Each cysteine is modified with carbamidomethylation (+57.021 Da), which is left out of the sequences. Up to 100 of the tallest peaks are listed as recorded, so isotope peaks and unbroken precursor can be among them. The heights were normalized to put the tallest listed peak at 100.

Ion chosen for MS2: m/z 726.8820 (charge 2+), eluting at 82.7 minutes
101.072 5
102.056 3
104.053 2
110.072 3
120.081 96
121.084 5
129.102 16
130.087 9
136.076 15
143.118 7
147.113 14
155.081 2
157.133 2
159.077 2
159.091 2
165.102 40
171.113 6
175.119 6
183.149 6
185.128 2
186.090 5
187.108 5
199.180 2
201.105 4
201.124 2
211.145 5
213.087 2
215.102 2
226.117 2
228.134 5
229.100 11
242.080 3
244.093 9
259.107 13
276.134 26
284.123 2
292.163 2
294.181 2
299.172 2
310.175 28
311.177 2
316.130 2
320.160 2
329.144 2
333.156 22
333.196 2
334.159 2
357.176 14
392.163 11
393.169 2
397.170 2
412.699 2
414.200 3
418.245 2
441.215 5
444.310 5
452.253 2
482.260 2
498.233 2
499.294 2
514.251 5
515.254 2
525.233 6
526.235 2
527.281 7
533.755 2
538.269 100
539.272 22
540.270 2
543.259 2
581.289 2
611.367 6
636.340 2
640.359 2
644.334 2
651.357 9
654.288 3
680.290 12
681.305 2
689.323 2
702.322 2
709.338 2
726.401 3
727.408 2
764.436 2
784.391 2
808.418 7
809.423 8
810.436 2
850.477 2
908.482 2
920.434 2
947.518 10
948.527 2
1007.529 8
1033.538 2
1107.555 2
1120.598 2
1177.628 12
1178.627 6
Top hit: FQGLNELIPMYK, 0.99
Formula: C68H105N15O18S
Theoretical neutral mass: 1451.7483 Da
Observed mass: 1451.749 Da
Residues the ladder does not order: F1-Q2, N5-E6
Matched peaks: 538.27: y(4) | 120.08: imm. F | 310.18: y(2) | 276.13: b(2) | 539.27: y(4) M+1 | 333.16: b(3) | 129.10: y(1)-18 | 136.08: imm. Y | 357.18: int LNE | 147.11: y(1) | 259.11: b(2)-17 | 1177.63: y(10) | 229.10: int PM | 392.16: int PMY | 130.09: y(1)-17 | 244.09: int NE | 651.36: y(5) | 1007.53: y(8) | 143.12: int GL-28 | 1178.63: y(10) M+1 | 171.11: int GL | 183.15: int IP-28 | 441.22: y(3) | 121.08: imm. F M+1 | 101.07: imm. Q | 228.13: int LN | 211.15: int IP | 201.11: int PM-28 | 414.20: int GLNE | 102.06: imm. E | 316.13: b(3)-17 | 299.17: int QGL | 311.18: y(2) M+1 | 764.44: y(6) | 540.27: y(4) M+2 | 292.16: y(2)-18 | 104.05: imm. M | 644.33: y(11)-18^2+ | 784.39: b(7)-18 | 393.17: int PMY M+1 | 543.26: b(5)-17 | 689.32: b(6) | 334.16: b(3) M+1 | 1120.60: y(9)

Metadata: The sample originates from Homo sapiens. Conditions of this sample: material: liver tissue; method: LC-MS/MS, Q Exactive HF. Precursor fragmentation: HCD.